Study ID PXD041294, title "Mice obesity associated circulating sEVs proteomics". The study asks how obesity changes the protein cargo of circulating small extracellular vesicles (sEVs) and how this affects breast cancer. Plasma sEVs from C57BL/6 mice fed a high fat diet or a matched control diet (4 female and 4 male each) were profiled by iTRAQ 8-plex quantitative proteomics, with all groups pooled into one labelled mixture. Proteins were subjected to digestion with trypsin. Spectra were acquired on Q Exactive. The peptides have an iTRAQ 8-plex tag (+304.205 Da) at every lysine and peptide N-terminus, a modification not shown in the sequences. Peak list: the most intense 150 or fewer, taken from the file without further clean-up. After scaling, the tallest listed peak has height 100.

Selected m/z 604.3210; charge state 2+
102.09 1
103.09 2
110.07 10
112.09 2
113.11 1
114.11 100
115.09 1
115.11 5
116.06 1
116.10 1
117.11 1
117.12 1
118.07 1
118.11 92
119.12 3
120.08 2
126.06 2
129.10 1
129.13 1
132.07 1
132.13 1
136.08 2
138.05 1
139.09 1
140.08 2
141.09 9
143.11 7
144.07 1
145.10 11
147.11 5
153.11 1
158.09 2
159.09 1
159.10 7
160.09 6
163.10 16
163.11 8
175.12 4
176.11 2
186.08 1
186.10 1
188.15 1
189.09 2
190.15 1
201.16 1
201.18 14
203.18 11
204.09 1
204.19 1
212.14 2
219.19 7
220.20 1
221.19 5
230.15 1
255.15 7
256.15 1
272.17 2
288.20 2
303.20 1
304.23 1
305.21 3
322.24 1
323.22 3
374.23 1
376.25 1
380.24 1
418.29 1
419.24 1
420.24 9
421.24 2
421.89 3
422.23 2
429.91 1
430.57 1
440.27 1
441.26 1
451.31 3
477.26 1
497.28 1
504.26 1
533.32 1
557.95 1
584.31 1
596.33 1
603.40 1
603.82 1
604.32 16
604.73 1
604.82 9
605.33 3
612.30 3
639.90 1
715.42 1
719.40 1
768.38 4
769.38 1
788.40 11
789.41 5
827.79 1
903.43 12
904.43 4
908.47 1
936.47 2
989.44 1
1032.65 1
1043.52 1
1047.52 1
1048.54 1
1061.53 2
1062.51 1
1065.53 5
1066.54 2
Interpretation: DGFSGPAPR - 0.99
Modifications: only the fixed ones; Molecular formula: C46[13C]7H82N15[15N]O16; Calculated mass: 1206.6300 Da; Error: -2.1 ppm; Explained intensity: 57%; Bond coverage: 7 of 8; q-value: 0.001; Residues whose order the peaks leave open: P6-A7
Identified fragments: immonium R-NH3 at 112.09, reporter at 113.11, reporter at 114.11, reporter at 115.11, reporter at 117.11, reporter at 117.12, reporter at 118.11, reporter at 119.12, y1-NH3 at 158.09, y1 at 175.12, y2-NH3 at 255.15, y2-NH3 13C at 256.15, y2 at 272.17, intact tag at 305.21, b1 at 420.24, y4 at 440.27, b2 at 477.26, y5 at 497.28, y6 at 584.31, a3 at 596.33, prec++ at 604.32, prec++ 13C at 604.82, b5 at 768.38, b5 13C at 769.38, y8 at 788.40, y8 13C at 789.41, a7 at 908.47, b7 at 936.47